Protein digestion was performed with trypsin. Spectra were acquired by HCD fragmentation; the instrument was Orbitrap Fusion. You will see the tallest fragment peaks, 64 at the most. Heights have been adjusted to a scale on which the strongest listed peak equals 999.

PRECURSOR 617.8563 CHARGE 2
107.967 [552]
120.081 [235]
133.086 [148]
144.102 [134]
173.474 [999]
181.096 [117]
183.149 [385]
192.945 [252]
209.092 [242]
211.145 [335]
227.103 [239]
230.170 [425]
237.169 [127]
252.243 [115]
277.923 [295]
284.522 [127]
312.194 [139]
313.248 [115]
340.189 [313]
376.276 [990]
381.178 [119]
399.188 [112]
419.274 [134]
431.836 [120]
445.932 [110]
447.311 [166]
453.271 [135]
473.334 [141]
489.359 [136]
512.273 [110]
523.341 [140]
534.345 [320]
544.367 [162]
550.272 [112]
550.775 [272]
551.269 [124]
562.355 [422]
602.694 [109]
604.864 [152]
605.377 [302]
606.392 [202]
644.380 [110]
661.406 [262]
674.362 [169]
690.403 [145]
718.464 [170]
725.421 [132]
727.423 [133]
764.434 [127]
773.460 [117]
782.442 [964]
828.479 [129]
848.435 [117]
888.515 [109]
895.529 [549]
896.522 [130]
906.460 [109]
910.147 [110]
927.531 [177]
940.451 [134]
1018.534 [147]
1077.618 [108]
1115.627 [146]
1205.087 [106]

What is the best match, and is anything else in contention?
  [+42.0106]-SPILGYWK[+229.1629]: 0.99

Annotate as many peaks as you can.
y1 at 376.276; y4 at 782.442; y5 at 895.529; cleaved tag at 230.170; y2 at 562.355; b3 at 340.189; b2-H2O at 209.092; b2 at 227.103; a3 at 312.194; b4 at 453.271; y3 at 725.421; y4-H2O at 764.434

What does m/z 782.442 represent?
At m/z 782.442 the ion is y4, which denotes the last 4 residues (GYWK), charge 1+.